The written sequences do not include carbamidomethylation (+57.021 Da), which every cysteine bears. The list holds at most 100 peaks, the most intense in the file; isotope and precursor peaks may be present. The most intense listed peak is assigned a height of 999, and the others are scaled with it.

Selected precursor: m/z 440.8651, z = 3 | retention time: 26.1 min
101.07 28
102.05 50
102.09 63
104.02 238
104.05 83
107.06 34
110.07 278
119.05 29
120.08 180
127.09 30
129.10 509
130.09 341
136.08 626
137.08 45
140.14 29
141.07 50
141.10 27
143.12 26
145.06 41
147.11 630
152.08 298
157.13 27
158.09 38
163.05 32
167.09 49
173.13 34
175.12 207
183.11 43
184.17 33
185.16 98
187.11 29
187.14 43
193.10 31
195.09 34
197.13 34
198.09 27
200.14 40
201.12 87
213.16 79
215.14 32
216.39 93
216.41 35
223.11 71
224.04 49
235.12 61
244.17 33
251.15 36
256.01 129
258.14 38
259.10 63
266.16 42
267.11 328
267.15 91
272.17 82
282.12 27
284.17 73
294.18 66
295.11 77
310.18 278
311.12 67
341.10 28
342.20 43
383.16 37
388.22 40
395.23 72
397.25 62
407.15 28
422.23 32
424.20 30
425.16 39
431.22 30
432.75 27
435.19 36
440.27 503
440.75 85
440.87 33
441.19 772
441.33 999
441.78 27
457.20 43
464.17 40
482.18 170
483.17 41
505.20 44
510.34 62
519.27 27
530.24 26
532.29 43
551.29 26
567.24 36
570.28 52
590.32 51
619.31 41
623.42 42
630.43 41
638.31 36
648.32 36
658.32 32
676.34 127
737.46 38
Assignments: 104.05 is immonium M | 110.07 is immonium H | 120.08 is immonium F | 129.10 is y1-H2O | 130.09 is y1-NH3 | 136.08 is immonium Y | 137.08 is immonium Y isotope | 147.11 is y1 | 282.12 is internal-GSH | 294.18 is y2 | 311.12 is b2 | 383.16 is internal-GSHT | 395.23 is y3 | 407.15 is b3-H2O | 425.16 is b3 | 435.19 is parent-NH3+++ | 440.87 is parent+++ | 464.17 is b4-H2O | 482.18 is b4 | 505.20 is b9-H2O++ | 532.29 is y4 | 619.31 is y5 | 658.32 is y6-H2O | 676.34 is y6
Proposed sequence: [+26.0157]-HM[+15.9949]NGYGSHTFK [low]; else [+26.0157]-H[+15.9949]MNGYGSHTFK [very low]
Measured neutral mass: 1319.573 Da

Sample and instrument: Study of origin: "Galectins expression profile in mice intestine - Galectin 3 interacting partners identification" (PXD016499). The sample was prepared from Mus musculus. Experimental condition: strain: C57BL/6; material: jejunum enterocytes. enzyme=trypsin. MS2 fragmentation method: HCD.